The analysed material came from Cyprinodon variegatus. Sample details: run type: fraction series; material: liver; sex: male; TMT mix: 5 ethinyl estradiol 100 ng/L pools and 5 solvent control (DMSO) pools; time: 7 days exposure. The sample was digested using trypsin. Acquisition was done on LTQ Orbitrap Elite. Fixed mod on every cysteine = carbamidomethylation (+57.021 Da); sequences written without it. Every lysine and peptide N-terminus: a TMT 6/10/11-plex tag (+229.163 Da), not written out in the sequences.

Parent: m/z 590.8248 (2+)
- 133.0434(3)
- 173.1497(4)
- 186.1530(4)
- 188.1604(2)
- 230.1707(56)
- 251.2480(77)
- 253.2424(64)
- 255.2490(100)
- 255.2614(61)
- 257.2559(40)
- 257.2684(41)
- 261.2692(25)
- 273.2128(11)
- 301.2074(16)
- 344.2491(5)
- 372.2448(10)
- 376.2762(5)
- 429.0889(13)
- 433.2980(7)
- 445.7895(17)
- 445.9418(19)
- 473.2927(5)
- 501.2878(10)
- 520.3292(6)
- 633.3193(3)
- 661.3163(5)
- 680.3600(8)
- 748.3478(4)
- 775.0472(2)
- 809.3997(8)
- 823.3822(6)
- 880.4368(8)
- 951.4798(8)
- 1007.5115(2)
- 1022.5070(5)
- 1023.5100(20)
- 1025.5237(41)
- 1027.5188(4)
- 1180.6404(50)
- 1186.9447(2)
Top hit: AAECSGK
Estimated probability: 0.90
Other contenders: none close
Chemical formula: C43[13C]8H87N11[15N]2O16S; Intensity explained: 28%; Cleavages seen: 6 of 6; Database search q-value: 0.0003; Order taken from the database: none
Peak identities: 230.17 = tag ion | 1180.64 = p | 301.21 = b1 | 273.21 = a1 | 372.24 = b2 | 501.29 = b3 | 880.44 = y6 | 680.36 = y4 | 809.40 = y5 | 433.30 = y2 | 520.33 = y3 | 661.32 = b4 | 344.25 = a2 | 473.29 = a3 | 376.28 = y1 | 748.35 = b5 | 133.04 = C(cam) immonium | 633.32 = a4